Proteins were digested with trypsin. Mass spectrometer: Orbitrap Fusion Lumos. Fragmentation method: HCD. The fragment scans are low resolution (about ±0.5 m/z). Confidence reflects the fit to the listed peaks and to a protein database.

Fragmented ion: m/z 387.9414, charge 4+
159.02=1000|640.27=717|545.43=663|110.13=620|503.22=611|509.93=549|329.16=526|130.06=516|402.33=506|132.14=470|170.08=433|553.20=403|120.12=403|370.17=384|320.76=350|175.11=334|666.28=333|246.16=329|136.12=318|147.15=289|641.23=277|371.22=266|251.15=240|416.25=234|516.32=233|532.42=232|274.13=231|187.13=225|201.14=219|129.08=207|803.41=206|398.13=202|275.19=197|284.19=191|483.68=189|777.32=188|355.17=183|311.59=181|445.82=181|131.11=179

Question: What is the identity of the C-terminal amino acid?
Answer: That is arginine (R).

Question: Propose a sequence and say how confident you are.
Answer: WSWAGALHHSSPGR
Confidence in the match: 99%

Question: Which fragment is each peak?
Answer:
110.13: imm H
159.02: imm W
175.11: y1
246.16: a2
274.13: b2
320.76: y6++
329.16: y3
398.13: y4-H2O
416.25: y4
445.82: y8++
503.22: y5
509.93: y10++
545.43: y11++
640.27: y6
777.32: y7

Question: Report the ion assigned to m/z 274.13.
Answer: m/z 274.13 is assigned as b2, that is, the first 2 residues (WS), charge 1+.

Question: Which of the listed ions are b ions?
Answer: b2.